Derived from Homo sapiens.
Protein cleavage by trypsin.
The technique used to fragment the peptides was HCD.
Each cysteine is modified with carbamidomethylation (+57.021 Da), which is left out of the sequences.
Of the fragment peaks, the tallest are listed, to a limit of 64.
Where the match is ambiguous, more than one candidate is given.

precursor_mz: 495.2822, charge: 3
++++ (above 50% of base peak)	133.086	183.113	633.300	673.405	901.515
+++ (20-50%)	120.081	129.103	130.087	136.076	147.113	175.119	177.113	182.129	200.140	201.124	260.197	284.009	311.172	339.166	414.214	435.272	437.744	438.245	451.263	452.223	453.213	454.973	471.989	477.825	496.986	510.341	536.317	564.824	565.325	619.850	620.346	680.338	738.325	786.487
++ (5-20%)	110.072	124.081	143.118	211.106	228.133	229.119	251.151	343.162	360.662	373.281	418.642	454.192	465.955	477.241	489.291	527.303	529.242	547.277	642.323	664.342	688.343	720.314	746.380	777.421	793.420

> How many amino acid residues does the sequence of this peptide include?
Residue count: 13.

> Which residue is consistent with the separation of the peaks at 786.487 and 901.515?
The observed gap, 115.028, agrees with the residue mass of aspartate (D), 115.027.

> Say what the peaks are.
imm. H at 110.072, y1-H2O at 129.103, y1-NH3 at 130.087, imm. Y at 136.076, y1 at 147.113, a2 at 200.140, internal-ID-CO at 201.124, b2-NH3 at 211.106, b2 at 228.133, internal-ID at 229.119, internal-HL at 251.151, y2 at 260.197, b3-NH3 at 339.166, internal-GGID at 343.162, y3 at 373.281, internal-IYH at 414.214, y7²⁺ at 451.263, b5-H2O at 452.223, b5-NH3 at 453.213, y4 at 510.341, internal-IYHL at 527.303, internal-DIYH at 529.242, y9²⁺ at 536.317, b10-H2O²⁺ at 547.277, y10²⁺ at 564.824, y10²⁺ iso1 at 565.325, y11-H2O²⁺ at 619.850, y11-NH3²⁺ at 620.346, y5 at 673.405, b7-H2O at 680.338, y6 at 786.487, b8-H2O at 793.420, y7 at 901.515

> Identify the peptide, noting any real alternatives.
QVQGGIDIYHLLK
Conf.: secure
Lower-ranked matches: nothing close

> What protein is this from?
F-box only protein 8 (FBXO8, Q9NRD0), residues 46 to 58.

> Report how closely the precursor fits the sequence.
Using the theoretical m/z of 495.2804, one obtains an error of +3.6 ppm.

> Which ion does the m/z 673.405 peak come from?
Assignment for m/z 673.405: y5, i.e. the last 5 residues (YHLLK), charge 1+.

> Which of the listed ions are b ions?
b2.